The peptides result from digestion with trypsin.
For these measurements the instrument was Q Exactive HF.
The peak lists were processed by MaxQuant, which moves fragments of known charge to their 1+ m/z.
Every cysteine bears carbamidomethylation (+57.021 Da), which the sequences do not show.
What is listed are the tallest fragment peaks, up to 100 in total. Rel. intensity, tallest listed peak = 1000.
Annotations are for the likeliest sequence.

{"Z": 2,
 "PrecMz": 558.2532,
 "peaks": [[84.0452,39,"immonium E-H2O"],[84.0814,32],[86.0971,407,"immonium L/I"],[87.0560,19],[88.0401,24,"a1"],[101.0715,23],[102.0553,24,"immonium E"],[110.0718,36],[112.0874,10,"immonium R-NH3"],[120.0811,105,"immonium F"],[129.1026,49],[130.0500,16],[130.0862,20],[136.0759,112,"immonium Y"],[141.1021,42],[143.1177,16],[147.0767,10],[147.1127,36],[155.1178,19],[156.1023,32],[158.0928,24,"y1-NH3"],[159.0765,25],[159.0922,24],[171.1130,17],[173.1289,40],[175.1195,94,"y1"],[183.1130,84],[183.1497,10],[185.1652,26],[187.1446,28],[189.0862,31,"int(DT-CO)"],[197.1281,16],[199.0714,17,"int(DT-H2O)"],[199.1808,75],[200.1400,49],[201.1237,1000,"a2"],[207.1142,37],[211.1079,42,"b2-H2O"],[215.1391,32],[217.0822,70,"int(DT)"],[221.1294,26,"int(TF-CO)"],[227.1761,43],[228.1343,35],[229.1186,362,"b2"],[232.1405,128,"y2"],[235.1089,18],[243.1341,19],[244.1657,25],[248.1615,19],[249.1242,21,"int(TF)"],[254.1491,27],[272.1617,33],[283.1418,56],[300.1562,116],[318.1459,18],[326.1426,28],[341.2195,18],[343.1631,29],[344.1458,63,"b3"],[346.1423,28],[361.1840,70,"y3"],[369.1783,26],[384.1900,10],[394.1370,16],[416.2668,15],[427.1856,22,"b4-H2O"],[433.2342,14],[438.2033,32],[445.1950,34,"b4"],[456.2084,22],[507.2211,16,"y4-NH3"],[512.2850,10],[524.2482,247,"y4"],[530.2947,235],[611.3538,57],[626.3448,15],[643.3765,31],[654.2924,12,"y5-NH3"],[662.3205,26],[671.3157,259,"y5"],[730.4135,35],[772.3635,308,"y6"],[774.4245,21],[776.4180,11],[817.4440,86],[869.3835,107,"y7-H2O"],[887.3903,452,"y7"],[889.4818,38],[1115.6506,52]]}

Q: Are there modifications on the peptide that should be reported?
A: No, none.

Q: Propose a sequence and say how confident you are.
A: DLDTFYEGR - very strong

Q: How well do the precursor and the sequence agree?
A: Calculation gives m/z 558.2538, hence an error of -1.1 ppm.

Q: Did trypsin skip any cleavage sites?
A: Zero.

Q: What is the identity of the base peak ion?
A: For m/z 201.1237, the assignment is a2: the first 2 residues (DL), charge 1+, minus CO.

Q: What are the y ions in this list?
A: y1, y2, y3, y4, y5, y6 and y7.